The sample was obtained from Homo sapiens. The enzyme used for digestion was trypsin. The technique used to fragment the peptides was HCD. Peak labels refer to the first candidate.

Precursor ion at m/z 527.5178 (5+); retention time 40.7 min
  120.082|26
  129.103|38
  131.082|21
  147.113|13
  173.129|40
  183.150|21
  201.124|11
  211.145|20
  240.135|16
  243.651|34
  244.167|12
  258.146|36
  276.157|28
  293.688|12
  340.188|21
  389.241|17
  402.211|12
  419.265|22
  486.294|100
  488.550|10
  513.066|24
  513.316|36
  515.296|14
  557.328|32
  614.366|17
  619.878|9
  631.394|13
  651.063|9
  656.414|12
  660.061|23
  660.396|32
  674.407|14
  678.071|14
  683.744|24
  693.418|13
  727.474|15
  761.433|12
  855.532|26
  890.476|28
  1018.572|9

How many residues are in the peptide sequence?
23 residues.

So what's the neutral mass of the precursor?
First m/z − 1.00728, then × 5: 2632.553 Da.

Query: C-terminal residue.
K, lysine.

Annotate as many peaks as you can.
  147.113 y1
  276.157 y2
  389.241 y3
  486.294 y4
  243.651 y4++
  557.328 y5
  402.211 b4
  515.296 b5
  614.366 b6
  761.433 b7
  890.476 b8
  1018.572 b9
  660.061 b17+++
  129.103 y1-H2O
  258.146 y2-H2O
  131.082 a2
  183.150 internal PL-CO
  211.145 internal PL
  340.188 internal PLE
  120.082 imm. F
  660.396 b17+++ isotope

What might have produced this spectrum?
* SASRIVFEKKLRIKSSFVAPLEK: confident, 99%

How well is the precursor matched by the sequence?
Using the theoretical m/z of 527.5158, one obtains an error of +3.7 ppm.

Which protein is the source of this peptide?
Pigment epithelium-derived factor (SERPINF1, P36955), residues 138 to 160.

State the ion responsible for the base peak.
The peak at m/z 486.294 belongs to y4, i.e. the last 4 residues (PLEK), charge 1+.